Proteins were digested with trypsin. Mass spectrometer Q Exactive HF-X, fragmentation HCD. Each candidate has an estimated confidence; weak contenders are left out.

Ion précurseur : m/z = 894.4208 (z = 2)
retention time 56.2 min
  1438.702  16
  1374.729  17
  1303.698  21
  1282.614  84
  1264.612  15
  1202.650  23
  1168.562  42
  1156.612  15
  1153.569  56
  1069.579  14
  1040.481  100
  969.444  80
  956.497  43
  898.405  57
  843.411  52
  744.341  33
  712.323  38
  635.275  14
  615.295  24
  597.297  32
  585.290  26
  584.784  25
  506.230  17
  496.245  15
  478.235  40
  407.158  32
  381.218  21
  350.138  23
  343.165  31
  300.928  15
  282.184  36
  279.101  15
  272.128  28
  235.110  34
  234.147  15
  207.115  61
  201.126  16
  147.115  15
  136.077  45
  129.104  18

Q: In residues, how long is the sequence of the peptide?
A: 16 residues.

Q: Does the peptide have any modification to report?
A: No reportable modification.

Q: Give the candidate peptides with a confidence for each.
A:
1. AYDGVELAAWDTDFSK: very high

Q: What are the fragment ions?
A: y1-18 = 129.104, immonium Y = 136.077, y1 = 147.115, a2 = 207.115, y2 = 234.147, b2 = 235.110, int DGV = 272.128, int YD = 279.101, b3 = 350.138, y3 = 381.218, b4 = 407.158, y4-18 = 478.235, y4 = 496.245, b5 = 506.230, y5 = 597.297, b6 = 635.275, y6 = 712.323, y7 = 898.405, y8 = 969.444, y9 = 1040.481, y10 = 1153.569, y11 = 1282.614, y13 = 1438.702

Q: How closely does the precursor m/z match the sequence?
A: The calculated m/z is 894.4098, so the error is +12.3 ppm.

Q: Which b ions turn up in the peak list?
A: b2, b3, b4, b5 and b6.

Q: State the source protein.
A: Lipoprotein (KII88_09385, A0AB35G169, Leuconostoc gelidum), residues 268 to 283; number of other genes with the same peptide: 1.